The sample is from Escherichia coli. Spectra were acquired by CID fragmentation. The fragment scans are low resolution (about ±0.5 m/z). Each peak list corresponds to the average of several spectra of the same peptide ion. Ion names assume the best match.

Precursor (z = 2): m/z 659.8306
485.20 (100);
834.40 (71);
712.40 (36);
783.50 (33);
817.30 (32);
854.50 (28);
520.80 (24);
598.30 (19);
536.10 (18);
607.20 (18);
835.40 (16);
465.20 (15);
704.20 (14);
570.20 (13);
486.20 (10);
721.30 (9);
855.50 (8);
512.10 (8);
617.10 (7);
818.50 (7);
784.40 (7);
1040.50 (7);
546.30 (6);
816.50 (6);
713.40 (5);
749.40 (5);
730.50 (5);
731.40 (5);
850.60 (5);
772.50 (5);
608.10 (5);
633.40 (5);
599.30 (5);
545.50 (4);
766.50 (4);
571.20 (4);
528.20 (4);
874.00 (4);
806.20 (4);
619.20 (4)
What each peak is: b3 465.20, y4 485.20, y4 iso1 486.20, y9++ 520.80, b4 536.10, y5 598.30, y5 iso1 599.30, b5 607.20, b5 iso1 608.10, b6-NH3 704.20, y6 712.40, y6 iso1 713.40, b6 721.30, y7-NH3 766.50, y7 783.50, y7 iso1 784.40, b7-H2O 816.50, b7-NH3 817.30, b7 834.40, b7 iso1 835.40, y8 854.50, y8 iso1 855.50, y9 1040.50
Rank 1: DYWAANLPVNR, probability 0.99
Intensity explained: 84%
From protein: Uncharacterized protein YejA (yejA, P33913)
Organism: Escherichia coli